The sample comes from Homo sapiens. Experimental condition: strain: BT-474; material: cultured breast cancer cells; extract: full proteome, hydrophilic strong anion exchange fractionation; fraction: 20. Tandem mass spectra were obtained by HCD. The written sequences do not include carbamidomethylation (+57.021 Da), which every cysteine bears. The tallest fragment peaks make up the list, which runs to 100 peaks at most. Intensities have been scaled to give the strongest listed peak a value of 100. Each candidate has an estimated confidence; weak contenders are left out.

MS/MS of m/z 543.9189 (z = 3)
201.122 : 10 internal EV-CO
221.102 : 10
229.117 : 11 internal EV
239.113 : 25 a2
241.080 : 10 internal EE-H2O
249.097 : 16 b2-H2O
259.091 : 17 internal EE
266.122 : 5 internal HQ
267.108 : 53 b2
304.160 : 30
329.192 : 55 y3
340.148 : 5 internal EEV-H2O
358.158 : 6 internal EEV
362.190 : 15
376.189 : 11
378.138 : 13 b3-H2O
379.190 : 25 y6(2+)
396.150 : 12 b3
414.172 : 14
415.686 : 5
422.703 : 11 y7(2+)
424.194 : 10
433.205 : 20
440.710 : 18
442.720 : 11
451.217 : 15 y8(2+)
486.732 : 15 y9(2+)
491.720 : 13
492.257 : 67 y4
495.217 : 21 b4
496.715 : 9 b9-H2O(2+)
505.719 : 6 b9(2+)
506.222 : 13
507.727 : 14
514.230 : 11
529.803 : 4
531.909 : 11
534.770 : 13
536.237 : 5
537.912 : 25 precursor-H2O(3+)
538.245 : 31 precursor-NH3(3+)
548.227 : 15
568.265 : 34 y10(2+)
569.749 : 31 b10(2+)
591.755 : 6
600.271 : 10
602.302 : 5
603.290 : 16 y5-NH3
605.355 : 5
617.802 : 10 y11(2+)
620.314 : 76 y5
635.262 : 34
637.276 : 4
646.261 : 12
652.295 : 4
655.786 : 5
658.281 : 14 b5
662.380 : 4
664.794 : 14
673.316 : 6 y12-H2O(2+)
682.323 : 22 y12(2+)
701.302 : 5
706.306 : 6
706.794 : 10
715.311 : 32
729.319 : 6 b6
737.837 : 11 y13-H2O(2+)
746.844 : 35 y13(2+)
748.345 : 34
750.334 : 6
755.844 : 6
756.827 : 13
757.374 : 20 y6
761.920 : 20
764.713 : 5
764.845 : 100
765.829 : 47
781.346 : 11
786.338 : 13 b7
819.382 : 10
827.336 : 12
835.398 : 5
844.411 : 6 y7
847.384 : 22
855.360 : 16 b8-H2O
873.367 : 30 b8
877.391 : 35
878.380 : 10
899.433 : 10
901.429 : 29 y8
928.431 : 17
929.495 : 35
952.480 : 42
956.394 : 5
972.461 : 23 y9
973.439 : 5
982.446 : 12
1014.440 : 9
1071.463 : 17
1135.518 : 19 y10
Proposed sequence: HEEVYAGSHQYPGR, probability 0.99
Modified residues: none; Molecular formula: C71H100N22O23; Bonds covered: 11 of 13; Source protein: Golgi resident protein GCP60 (ACBD3, Q9H3P7); Residues: 488-501; Organism: Homo sapiens